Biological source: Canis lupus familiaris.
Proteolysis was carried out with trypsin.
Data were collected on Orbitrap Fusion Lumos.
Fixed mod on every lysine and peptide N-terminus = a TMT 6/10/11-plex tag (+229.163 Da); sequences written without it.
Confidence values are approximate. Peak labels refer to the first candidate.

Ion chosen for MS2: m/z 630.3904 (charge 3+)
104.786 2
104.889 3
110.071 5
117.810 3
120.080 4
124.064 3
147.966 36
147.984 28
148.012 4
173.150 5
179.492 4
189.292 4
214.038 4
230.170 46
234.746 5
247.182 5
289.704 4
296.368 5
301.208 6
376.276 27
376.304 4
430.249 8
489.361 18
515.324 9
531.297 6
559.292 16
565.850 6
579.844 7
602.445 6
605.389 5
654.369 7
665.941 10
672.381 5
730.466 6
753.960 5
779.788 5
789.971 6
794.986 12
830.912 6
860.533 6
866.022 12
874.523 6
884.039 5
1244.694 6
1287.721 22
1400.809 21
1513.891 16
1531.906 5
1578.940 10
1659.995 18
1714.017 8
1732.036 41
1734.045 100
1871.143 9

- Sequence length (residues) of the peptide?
  10 amino acid residues.

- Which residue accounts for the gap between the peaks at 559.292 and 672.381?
  The spacing comes out at 113.089. That corresponds to leucine or isoleucine (L/I), residue mass 113.084.

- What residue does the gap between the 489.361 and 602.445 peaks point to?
  A difference of 113.084 is observed; it matches leucine or isoleucine (L/I), residue mass 113.084.

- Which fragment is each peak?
  376.276 (y1+ +K); 489.361 (y2+ +L); 602.445 (y3+ +L); 860.533 (y5+ +EE); 665.941 (y7++ +LK); 730.466 (y8++ +E); 794.986 (y9++ +E); 301.208 (b1+ +A); 430.249 (b2+ +E); 559.292 (b3+ +E); 672.381 (b4+ +L); 515.324 (b5++ +K); 579.844 (b6++ +E); 1287.721 (b7+ +E); 1400.809 (b8+ +L); 1513.891 (b9+ +L); 654.369 (b4-H2O+); 531.297 (a3+); 230.170 (tag ion)

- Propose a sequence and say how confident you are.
  AEELKEELLK (99%)

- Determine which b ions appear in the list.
  b1, b2, b3, b4, b5, b6, b7, b8 and b9.

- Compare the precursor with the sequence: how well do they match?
  Theory gives m/z 630.3903; the error is then +0.2 ppm.

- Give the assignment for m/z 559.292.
  The peak at m/z 559.292 belongs to b3+, i.e. the first 3 residues (AEE), charge 1+.